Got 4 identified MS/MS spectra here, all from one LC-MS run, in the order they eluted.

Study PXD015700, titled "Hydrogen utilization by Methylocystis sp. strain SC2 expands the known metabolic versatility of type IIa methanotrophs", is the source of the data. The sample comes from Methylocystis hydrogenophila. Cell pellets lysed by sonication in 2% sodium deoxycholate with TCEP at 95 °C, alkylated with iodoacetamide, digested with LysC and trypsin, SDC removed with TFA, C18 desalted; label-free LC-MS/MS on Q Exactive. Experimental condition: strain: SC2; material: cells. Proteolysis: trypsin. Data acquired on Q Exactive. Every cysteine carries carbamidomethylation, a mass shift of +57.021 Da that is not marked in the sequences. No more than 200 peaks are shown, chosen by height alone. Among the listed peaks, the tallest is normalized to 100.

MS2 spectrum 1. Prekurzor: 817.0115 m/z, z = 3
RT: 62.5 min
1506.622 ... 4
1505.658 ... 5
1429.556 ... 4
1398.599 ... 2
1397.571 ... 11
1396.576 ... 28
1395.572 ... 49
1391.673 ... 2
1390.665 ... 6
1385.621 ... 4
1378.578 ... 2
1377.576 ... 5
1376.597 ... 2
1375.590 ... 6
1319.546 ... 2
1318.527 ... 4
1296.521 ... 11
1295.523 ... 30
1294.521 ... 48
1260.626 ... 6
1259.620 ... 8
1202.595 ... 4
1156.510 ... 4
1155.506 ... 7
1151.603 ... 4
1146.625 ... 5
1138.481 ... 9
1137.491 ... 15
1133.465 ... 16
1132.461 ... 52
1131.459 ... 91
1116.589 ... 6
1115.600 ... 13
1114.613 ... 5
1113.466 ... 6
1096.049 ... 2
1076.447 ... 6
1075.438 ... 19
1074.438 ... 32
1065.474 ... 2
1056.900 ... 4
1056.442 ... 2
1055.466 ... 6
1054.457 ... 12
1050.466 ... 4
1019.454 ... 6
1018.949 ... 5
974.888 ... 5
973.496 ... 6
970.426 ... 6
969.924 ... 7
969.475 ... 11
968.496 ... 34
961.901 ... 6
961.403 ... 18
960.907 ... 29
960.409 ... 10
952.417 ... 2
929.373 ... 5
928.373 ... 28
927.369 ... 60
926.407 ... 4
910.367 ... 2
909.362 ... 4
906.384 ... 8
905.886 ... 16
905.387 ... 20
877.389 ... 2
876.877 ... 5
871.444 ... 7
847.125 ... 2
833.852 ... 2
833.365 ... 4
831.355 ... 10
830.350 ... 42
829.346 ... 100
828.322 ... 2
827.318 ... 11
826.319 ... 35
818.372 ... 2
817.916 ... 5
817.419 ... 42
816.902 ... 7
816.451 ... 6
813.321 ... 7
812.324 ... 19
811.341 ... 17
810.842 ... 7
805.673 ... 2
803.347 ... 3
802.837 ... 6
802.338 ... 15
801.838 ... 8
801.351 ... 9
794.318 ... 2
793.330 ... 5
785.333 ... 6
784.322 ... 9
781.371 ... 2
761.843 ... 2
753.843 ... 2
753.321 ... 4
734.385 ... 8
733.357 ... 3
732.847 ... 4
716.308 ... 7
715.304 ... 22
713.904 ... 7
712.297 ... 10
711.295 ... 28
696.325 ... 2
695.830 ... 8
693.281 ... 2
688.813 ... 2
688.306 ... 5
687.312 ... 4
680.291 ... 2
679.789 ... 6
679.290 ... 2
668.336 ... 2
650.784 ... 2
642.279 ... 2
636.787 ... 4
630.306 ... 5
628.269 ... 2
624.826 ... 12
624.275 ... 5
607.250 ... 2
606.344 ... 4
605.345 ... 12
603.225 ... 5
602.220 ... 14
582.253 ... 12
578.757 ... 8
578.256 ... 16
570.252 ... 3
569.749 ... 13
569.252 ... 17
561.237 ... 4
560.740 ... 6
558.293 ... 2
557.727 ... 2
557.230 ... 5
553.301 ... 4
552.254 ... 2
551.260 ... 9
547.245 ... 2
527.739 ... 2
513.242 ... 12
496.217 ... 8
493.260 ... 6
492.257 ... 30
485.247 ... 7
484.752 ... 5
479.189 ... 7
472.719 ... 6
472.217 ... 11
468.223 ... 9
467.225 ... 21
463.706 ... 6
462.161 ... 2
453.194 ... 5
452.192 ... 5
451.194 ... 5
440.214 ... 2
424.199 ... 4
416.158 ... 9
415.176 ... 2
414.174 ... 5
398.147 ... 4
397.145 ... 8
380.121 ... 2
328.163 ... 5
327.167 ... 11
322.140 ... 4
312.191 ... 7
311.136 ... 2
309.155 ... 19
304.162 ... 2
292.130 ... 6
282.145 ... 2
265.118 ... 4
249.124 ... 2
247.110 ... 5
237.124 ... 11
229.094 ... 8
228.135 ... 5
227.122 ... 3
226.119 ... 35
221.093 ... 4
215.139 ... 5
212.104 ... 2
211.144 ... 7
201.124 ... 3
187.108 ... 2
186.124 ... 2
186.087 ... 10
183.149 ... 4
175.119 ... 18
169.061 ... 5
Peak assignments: y1 +R 175.119, y2 +E 304.162, y3 +Y 467.225, y4 +D 582.253, y5 +E 711.295, y6 +D 826.319, y7 +T 927.369, y8 +F 1074.438, y9 +G 1131.459, y10 +Y 1294.521, y11 +T 1395.572, y13++ +PQ 810.842, b3 +YDH 416.158, b5 +GE 602.220, b6 +L 715.304, b7 +N 829.346, b8 +P 926.407, b8++ 463.706, b9 +Q 1054.457, b10 +T 1155.506, b10++ 578.256, b12 +YG 1375.590, y5-H2O 693.281, y9-H2O++ 557.230, y13-H2O++ 801.838, y13-NH3++ 802.338, b7-NH3 812.324, b10-H2O 1137.491, b10-H2O++ 569.252, b11-H2O++ 650.784, b12-H2O++ 679.290, b12-NH3++ 679.789, b13-NH3++ 753.321, a6 687.312, a7 801.351, precursor-NH3+++ 811.341, int NP 212.104, int YG 221.093, int PQ 226.119, int LN 228.135, int TY-CO 237.124, int TY-H2O 247.110, int FT 249.124, int TY 265.118, int PQT-H2O 309.155, int TYG 322.140, int PQT 327.167, int PQ isotope 227.122, y9-H2O++ isotope 557.727, b10-H2O++ isotope 569.749, b10-H2O++ 2nd isotope 570.252, b10++ isotope 578.757, b5 isotope 603.225, b12-NH3++ isotope 680.291, y5 isotope 712.297, b6 isotope 716.308, y13-NH3++ isotope 802.837, b7-NH3 isotope 813.321, y6 isotope 827.318, y6 2nd isotope 828.322, b7 isotope 830.350, b7 2nd isotope 831.355, y7 isotope 928.373, y7 2nd isotope 929.373, b9 isotope 1055.466, y8 isotope 1075.438, y8 2nd isotope 1076.447, y9 isotope 1132.461, y9 2nd isotope 1133.465, b10 isotope 1156.510, y10 isotope 1295.523, y10 2nd isotope 1296.521, b12 isotope 1376.597, y11 isotope 1396.576, y11 2nd isotope 1397.571
Top candidate: YDHGELNPQTYGFTDEDYER - confident
Further peaks fit a co-eluting peptide: GQNNVQGSCDMGSFPHELPGYR (3+, m/z 817.36): b2 186.087, b4 414.174, y4 492.257, b5 513.242, y5 605.345, y6 734.385, y7 871.444, y8 968.496, y10 1202.595, y11 1259.620, y12 1390.665

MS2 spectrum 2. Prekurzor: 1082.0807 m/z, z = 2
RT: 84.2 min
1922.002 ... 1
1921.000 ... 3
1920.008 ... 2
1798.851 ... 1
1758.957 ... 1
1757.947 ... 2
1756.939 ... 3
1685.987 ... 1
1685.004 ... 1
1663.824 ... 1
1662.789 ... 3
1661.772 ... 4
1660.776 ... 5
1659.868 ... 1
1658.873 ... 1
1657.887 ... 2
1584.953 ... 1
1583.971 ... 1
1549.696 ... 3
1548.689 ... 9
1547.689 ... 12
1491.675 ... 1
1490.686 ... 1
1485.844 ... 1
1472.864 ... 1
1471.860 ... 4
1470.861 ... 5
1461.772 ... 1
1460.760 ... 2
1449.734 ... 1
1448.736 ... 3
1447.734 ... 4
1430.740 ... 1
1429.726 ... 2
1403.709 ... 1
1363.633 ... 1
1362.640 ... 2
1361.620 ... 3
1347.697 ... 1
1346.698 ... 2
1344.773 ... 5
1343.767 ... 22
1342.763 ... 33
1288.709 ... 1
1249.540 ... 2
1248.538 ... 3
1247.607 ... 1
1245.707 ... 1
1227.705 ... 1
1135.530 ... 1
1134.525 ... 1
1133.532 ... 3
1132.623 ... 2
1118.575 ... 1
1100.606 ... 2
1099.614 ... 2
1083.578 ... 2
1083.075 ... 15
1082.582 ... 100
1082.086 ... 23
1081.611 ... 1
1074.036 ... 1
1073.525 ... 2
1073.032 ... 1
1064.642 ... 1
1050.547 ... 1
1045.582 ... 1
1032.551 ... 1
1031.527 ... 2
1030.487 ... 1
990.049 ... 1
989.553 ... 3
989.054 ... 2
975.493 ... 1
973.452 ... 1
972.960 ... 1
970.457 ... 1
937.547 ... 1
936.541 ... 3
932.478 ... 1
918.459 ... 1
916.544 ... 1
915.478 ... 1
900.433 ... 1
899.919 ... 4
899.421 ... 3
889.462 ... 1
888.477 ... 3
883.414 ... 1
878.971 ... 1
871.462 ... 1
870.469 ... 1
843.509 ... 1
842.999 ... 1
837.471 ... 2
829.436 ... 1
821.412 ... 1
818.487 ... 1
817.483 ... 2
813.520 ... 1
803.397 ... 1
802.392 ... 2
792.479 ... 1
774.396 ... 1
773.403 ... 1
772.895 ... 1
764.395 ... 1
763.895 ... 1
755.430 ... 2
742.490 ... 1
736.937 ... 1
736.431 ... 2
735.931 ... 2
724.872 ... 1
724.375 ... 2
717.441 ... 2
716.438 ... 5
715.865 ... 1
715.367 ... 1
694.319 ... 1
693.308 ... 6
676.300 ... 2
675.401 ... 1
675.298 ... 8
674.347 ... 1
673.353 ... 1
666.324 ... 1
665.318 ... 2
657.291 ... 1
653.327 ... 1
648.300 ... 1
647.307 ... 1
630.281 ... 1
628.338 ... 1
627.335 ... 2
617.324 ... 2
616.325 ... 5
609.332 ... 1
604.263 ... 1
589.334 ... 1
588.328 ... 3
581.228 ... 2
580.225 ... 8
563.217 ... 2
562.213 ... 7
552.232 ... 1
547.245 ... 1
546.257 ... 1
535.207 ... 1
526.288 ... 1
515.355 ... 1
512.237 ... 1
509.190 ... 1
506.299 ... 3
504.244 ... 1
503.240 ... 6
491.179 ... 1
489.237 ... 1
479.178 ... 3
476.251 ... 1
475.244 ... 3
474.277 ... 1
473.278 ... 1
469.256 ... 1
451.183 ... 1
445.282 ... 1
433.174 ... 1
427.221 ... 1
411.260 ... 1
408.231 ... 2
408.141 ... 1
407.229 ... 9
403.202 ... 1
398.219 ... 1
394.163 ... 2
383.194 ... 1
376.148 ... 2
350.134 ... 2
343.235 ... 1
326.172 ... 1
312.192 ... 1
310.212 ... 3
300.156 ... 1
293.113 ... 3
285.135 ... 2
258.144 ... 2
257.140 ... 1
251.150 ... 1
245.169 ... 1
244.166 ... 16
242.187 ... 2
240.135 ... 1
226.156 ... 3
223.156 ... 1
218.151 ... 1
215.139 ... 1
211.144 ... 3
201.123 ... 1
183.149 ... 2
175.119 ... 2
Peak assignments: y2 +PK 244.166, y3 +Y 407.229, y4 +V 506.299, y6 +PI 716.438, y7 +T 817.483, y8 +V 916.544, y9 +E 1045.582, y10 +S 1132.623, y11 +L 1245.707, y12 +P 1342.763, y13 +K 1470.861, y13++ 735.931, y14++ +L 792.479, y15 +T 1685.004, y15++ 842.999, y17++ +YE 989.054, b3 +ADY 350.134, b4 +E 479.178, b5 +T 580.225, b6 +L 693.308, b7 +K 821.412, b8 +P 918.459, b9 +L 1031.527, b10 +S 1118.575, b11 +E 1247.607, b12 +V 1346.698, b13 +T 1447.734, b13++ 724.375, b14++ +P 772.895, b15 +I 1657.887, b15++ 829.436, b16 +V 1756.939, b16++ 878.971, b17 +Y 1920.008, y2-H2O 226.156, y11-H2O 1227.705, b5-H2O 562.213, b6-H2O 675.298, b13-H2O 1429.726, b13-H2O++ 715.367, b14-H2O++ 763.895, b16-NH3++ 870.469, a4 451.183, a5 552.232, a6 665.318, precursor++ 1082.086, int PL-CO 183.149, int LS 201.123, int PL 211.144, int TL 215.139, int LK 242.187, int YE 293.113, int PIV 310.212, int TPI 312.192, int TLK 343.235, int YET-H2O 376.148, int YET 394.163, int DYE 408.141, int VTPI 411.260, int PLSE 427.221, int PIVY 473.278, int DYET 509.190, int PLSEV 526.288, int PLSEVT 627.335, y2 isotope 245.169, y3 isotope 408.231, int PIVY isotope 474.277, b5-H2O isotope 563.217, b5 isotope 581.228, int PLSEVT isotope 628.338, a6 isotope 666.324, b6-H2O isotope 676.300, b13-H2O++ isotope 715.865, y6 isotope 717.441, b13++ isotope 724.872, y13++ isotope 736.431, y13++ 2nd isotope 736.937, b14-H2O++ isotope 764.395, b14++ isotope 773.403, y7 isotope 818.487, y17++ isotope 989.553, y17++ 2nd isotope 990.049, y12 isotope 1343.767, y12 2nd isotope 1344.773, b12 isotope 1347.697, b13-H2O isotope 1430.740, b13 isotope 1448.736, b13 2nd isotope 1449.734, y13 isotope 1471.860, y13 2nd isotope 1472.864, b16 isotope 1757.947, b16 2nd isotope 1758.957, b17 isotope 1921.000, b17 2nd isotope 1922.002
Top candidate: ADYETLKPLSEVTPIVYPK - confident

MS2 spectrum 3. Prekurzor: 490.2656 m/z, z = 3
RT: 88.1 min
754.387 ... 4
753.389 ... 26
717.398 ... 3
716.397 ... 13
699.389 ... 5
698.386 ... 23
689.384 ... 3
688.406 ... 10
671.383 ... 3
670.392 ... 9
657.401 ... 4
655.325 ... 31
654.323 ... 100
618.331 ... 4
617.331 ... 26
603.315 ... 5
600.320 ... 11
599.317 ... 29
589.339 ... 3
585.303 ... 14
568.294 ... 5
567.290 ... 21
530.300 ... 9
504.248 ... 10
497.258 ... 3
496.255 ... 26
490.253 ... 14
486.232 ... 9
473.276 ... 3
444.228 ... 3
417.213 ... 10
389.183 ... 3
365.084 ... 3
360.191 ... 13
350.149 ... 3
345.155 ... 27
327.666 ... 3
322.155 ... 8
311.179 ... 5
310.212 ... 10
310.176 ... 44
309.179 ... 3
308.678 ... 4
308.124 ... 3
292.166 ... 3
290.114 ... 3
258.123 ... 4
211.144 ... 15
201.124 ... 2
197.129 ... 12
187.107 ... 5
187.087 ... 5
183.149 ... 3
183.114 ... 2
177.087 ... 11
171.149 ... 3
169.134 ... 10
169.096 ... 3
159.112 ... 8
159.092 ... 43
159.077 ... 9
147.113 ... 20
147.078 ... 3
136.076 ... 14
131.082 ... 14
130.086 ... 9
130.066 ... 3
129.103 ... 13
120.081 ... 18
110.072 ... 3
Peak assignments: y1 +K 147.113, y2 +Y 310.176, y3 +W 496.255, y4 +A 567.290, y5 +S 654.323, y5++ 327.666, y6 +V 753.389, b2 +LP 211.144, b3 +V 310.212, b4 +Y 473.276, b5 +G 530.300, b6 +S 617.331, b7 +V 716.397, y1-H2O 129.103, y1-NH3 130.086, y2-H2O 292.166, y2-NH3++ 147.078, b6-H2O 599.317, b7-H2O 698.386, a2 183.149, a7 688.406, int SA-CO 131.082, int SA 159.077, int SV-CO 159.112, int SV-H2O 169.096, int PV-CO 169.134, int SV 187.107, int PV 197.129, int AW 258.123, int YGS-H2O 290.114, int YGS 308.124, int WY-CO 322.155, int SAW 345.155, int WY 350.149, int PVY 360.191, int PVYG 417.213, int PVYGS 504.248, int PVYGSV 603.315, immonium Y 136.076, immonium W 159.092, y2 isotope 311.179, y3 isotope 497.258, y4 isotope 568.294, b6-H2O isotope 600.320, b6 isotope 618.331, y5 isotope 655.325, b7-H2O isotope 699.389, b7 isotope 717.398, y6 isotope 754.387
Top candidate: LPVYGSVVSAWYK - confident

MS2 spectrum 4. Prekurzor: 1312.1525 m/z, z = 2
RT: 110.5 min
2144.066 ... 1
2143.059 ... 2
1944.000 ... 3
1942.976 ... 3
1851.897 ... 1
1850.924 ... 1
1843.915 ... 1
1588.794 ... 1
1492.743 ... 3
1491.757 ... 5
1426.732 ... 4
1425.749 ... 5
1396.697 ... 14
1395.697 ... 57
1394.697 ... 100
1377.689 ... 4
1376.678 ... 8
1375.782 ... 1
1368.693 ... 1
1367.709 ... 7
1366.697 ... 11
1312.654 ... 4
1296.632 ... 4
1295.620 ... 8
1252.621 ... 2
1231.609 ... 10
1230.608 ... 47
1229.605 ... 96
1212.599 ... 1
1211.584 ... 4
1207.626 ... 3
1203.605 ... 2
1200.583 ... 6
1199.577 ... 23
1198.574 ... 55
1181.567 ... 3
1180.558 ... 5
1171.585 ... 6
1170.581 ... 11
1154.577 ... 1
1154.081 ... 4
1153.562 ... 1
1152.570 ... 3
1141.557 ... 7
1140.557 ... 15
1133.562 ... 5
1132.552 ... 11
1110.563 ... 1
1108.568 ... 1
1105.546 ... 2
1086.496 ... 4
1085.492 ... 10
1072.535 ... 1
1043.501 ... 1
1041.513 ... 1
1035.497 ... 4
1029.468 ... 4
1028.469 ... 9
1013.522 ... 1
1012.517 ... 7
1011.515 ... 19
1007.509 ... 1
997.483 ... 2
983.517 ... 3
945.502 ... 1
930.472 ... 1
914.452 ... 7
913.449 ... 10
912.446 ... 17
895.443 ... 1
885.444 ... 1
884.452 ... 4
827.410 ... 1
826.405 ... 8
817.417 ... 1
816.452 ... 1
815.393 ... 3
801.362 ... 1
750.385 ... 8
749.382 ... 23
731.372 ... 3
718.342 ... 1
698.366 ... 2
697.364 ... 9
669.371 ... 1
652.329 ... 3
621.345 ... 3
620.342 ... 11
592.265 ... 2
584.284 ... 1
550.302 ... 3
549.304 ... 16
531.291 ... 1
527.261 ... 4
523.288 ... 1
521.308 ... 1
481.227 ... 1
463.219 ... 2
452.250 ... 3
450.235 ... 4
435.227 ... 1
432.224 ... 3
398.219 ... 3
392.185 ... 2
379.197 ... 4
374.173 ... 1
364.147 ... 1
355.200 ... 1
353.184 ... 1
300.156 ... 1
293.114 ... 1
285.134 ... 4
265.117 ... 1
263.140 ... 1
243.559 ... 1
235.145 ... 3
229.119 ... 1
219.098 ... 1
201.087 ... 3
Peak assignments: y2 +EA 219.098, y4 +YV 481.227, y10 1035.497, y11 +P 1132.552, y12 +P 1229.605, y14 +PV 1425.749, b2 +FH 285.134, b3 +I 398.219, b4 +E 527.261, b5 +G 584.284, b6 +L 697.364, b7 +E 826.405, b9 +SD 1028.469, b10 +G 1085.492, b11 +L 1198.574, b12 +P 1295.620, b13 +V 1394.697, b14 +P 1491.757, b15 +P 1588.794, b18 +PSA 1843.915, b19 +V 1942.976, b20++ +A 1007.509, b21 +E 2143.059, y2-H2O 201.087, y3-H2O 300.156, y4-H2O 463.219, y5-H2O 592.265, y12-H2O 1211.584, b8-H2O 895.443, b11-H2O 1180.558, b13-H2O 1376.678, a6 669.371, a11 1170.581, a13 1366.697, int VE 229.119, int YV-CO 235.145, int YV 263.140, int EY-CO 265.117, int EY 293.114, int PPSA 353.184, int PSAV 355.200, int EYV-H2O 374.173, int PPPS 379.197, int EYV 392.185, int PPPSA 450.235, int PPSAV 452.250, int PPSAVA 523.288, int PPPSAV 549.304, int PPPSAV isotope 550.302, b6 isotope 698.366, b7 isotope 827.410, b9 isotope 1029.468, b10 isotope 1086.496, y11 isotope 1133.562, a11 isotope 1171.585, b11-H2O isotope 1181.567, b11 isotope 1199.577, b11 2nd isotope 1200.583, y12 isotope 1230.608, y12 2nd isotope 1231.609, b12 isotope 1296.632, a13 isotope 1367.709, b13-H2O isotope 1377.689, b13 isotope 1395.697, b13 2nd isotope 1396.697, b21 isotope 2144.066
Top candidate: FHIEGLESDGLPVPPPSAVAEYVEA - confident